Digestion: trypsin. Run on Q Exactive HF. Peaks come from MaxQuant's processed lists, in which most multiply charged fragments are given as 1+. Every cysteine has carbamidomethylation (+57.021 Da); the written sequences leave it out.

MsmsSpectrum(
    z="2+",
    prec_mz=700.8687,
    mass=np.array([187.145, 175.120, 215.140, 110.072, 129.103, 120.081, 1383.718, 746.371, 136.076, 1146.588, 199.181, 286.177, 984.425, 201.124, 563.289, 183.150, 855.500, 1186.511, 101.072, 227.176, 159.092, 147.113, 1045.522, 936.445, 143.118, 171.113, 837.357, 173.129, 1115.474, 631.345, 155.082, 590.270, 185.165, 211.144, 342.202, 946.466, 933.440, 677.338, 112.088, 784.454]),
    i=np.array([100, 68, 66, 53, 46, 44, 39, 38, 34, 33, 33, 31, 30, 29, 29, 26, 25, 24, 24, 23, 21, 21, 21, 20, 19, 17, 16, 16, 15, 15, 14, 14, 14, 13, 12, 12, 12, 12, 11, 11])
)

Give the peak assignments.
y1 +R 175.120 | y4 +WNR 631.345 | y5 +D 746.371 | y8 +AID 1045.522 | b2 +LL 227.176 | a2 199.181 | immonium R-NH3 112.088 | immonium W 159.092

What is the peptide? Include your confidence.
LLEAIDDWNRR
Match confidence: 0.99

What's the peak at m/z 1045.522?
The ion at m/z 1045.522 is y8, corresponding to the last 8 residues (AIDDWNRR), charge 1+.